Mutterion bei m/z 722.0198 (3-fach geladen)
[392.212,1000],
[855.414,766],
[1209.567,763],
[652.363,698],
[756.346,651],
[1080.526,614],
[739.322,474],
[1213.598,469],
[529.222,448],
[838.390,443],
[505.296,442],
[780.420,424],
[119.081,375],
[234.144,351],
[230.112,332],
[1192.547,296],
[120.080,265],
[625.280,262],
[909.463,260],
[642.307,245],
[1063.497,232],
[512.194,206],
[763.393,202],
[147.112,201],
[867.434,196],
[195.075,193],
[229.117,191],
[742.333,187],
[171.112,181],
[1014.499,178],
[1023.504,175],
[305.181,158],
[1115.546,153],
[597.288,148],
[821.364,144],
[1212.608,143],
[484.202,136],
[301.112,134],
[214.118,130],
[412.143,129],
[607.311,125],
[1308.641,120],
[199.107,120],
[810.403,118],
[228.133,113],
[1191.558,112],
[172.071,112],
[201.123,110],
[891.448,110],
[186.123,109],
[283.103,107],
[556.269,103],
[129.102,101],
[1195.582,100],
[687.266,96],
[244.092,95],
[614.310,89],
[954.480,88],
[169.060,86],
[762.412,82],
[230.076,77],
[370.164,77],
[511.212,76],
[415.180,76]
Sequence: LGEDNINVVEGNEQFISASK isolated at M+1 (confidence 0.90)
Matched intensity: 77%
Bond coverage: 17 of 19
Measured neutral mass: 2163.038 Da (M+1 peak)
Annotated peaks:
120.08	imm F
129.10	y1-H2O
147.11	y1
171.11	b2
172.07	int(GN)
186.12	int(NV-CO)
201.12	int(IS)
214.12	int(NV)
228.13	int(NI)
229.12	int(VE)
230.08	int(DN)
234.14	y2
244.09	int(NE)
283.10	int(EGN-H2O)
301.11	int(EGN)
305.18	y3
392.21	y4
415.18	b4
505.30	y5
511.21	b5-H2O
512.19	b5-NH3
529.22	b5
614.31	a6
625.28	b6-NH3
642.31	b6
652.36	y6
739.32	b7-NH3
756.35	b7
762.41	y7-H2O
763.39	y7-NH3
780.42	y7
838.39	b8-NH3
855.41	b8
891.45	y8-H2O
909.46	y8
954.48	b9
1023.50	y9
1063.50	y10-NH3
1080.53	y10
1191.56	y11-H2O
1192.55	y11-NH3
1209.57	y11
1308.64	y12

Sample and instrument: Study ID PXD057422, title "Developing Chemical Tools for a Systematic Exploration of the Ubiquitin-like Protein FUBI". Source organism: Homo sapiens. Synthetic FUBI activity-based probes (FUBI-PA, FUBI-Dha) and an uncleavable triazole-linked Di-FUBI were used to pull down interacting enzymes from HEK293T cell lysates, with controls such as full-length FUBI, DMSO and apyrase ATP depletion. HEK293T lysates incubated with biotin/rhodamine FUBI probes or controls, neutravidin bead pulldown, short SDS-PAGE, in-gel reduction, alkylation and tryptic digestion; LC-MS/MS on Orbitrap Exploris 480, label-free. Recorded for this sample: strain: HEK293T; material: cell lysate pulldown; extract: neutravidin affinity pulldown. Digested with trypsin. MS used: Orbitrap Exploris 480. The software merged each recognised isotope cluster into one peak at charge 1.